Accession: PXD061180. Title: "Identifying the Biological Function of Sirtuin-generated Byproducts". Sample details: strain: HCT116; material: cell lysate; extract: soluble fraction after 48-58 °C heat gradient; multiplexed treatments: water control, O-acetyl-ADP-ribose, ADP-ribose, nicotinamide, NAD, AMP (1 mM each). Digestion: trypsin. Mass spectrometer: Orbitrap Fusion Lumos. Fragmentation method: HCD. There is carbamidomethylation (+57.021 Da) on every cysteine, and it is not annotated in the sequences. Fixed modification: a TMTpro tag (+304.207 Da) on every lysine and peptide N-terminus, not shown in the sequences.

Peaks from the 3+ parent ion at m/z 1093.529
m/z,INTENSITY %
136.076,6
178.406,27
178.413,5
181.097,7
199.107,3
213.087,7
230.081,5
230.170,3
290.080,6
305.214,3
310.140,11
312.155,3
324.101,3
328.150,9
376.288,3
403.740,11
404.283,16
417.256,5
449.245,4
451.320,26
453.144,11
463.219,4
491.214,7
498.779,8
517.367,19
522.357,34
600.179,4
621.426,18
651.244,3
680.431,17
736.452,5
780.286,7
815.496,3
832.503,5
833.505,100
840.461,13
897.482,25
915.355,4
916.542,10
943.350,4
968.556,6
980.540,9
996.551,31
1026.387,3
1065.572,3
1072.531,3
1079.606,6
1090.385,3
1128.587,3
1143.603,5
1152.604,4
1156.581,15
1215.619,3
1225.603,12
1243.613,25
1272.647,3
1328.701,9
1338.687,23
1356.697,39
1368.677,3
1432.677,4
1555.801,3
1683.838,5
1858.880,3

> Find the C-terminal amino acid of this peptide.
Lysine (K).

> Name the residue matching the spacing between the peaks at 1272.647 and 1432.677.
Measured gap 160.030 versus residue mass 160.031: a match to cysteine (C) with carbamidomethylation.

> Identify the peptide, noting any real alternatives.
VLYCGVCSLPTEYCEYM[Oxidation]PDVAK (confidence 0.99)

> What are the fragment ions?
imm. Y: 136.076
internal PT-H2O: 181.097
internal PT: 199.107
internal PD: 213.087
internal CE: 290.080
intact tag: 305.214
internal PTE-H2O: 310.140
internal PDV: 312.155
internal YC: 324.101
internal PTE: 328.150
a1: 376.288
b1: 404.283
y5^2+: 417.256
y1: 451.320
internal EYC: 453.144
internal PTEY: 491.214
b2: 517.367
y2: 522.357
internal CEYM[Oxidation]: 600.179
y3: 621.426
internal PTEYC: 651.244
b3: 680.431
y4: 736.452
internal PTEYCE: 780.286
y5-H2O: 815.496
y5: 833.505
b4: 840.461
b5: 897.482
y6-CH4SO: 916.542
a6: 968.556
y6: 980.540
b6: 996.551
y7-CH4SO: 1079.606
a7: 1128.587
y7: 1143.603
b7: 1156.581
a8: 1215.619
b8-H2O: 1225.603
b8: 1243.613
y8: 1272.647
a9: 1328.701
b9-H2O: 1338.687
b9: 1356.697
y9-CH4SO: 1368.677
y9: 1432.677
b12: 1683.838
y13-CH4SO: 1858.880

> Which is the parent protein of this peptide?
Density-regulated protein (DENR, O43583), residues 31 to 52.

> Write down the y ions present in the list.
y1, y2, y3, y4, y5, y6, y7, y8 and y9.

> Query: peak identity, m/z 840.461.
m/z 840.461, ion b4, the first 4 residues (VLYC), charge 1+.

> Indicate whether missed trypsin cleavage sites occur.
No site was missed.